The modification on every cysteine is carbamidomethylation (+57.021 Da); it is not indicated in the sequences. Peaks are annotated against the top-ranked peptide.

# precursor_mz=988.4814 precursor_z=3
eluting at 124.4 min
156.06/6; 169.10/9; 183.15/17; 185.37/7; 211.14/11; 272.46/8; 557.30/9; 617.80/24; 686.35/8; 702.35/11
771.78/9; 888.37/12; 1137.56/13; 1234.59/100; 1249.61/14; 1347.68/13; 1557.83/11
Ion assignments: y10 1137.56, y11 1234.59, y11²⁺ 617.80, y12 1347.68, y14 1557.83, b7-H2O 686.35, internal PA 169.10, internal PI-CO 183.15, internal PI 211.14
Likeliest peptide: SSTPAIFASDPATCPIIPGCETTIEISK 60%

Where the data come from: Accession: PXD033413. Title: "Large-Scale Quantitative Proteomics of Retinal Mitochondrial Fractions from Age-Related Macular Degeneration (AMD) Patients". Sample from Homo sapiens. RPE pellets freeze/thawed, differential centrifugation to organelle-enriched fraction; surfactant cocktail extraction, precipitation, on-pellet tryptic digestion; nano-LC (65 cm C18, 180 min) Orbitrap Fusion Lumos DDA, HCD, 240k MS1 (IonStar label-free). Conditions of this sample: material: retinal pigment epithelium, organelle-enriched fraction; clinical group: no AMD (Minnesota Grading System stage 1). Proteins were proteolysed with trypsin. Run on Orbitrap Fusion Lumos.